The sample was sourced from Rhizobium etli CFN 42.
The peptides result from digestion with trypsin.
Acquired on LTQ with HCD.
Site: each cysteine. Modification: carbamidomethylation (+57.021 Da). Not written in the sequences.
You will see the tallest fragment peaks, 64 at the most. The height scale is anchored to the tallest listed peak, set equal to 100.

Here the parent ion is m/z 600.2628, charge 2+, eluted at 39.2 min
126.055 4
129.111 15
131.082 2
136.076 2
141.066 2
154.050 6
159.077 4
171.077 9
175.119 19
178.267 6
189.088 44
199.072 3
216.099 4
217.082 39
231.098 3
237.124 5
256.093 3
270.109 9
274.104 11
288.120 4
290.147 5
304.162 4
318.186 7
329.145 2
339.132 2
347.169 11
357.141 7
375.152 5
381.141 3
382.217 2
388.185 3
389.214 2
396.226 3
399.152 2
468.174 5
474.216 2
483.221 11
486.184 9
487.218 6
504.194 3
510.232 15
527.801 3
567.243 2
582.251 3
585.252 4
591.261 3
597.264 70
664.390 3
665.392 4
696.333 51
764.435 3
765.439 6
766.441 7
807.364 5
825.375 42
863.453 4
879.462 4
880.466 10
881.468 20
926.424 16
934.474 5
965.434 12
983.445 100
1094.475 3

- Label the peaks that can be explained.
  y1 +R 175.119, y2 +D 290.147, y3 +G 347.169, y4 +Y 510.232, y5 +S 597.264, y6 +V 696.333, y7 +E 825.375, y8 +T 926.424, y9 +G 983.445, b2 +SQ(deam) 217.082, b3 +G 274.104, b4 +T 375.152, b5 +E 504.194, y7-H2O 807.364, y9-H2O 965.434, y9-H2O++ 483.221, y10-H2O 1094.475, b2-H2O 199.072, b3-H2O 256.093, b4-H2O 357.141, b5-H2O 486.184, b6-H2O 585.252, a2 189.088, parent-H2O++ 591.261, internal-GT-CO 131.082, internal-GT-H2O 141.066, internal-GT 159.077, internal-TE 231.098, internal-Q(deam)GT-H2O 270.109, internal-Q(deam)GT 288.120, immonium Y 136.076

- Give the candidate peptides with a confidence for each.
  SQ(deam)GTEVSYGDR
Certainty: near certain, 98%

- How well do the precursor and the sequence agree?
  +0.7 ppm, based on a calculated m/z of 600.2624.

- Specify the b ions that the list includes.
  b2, b3, b4 and b5.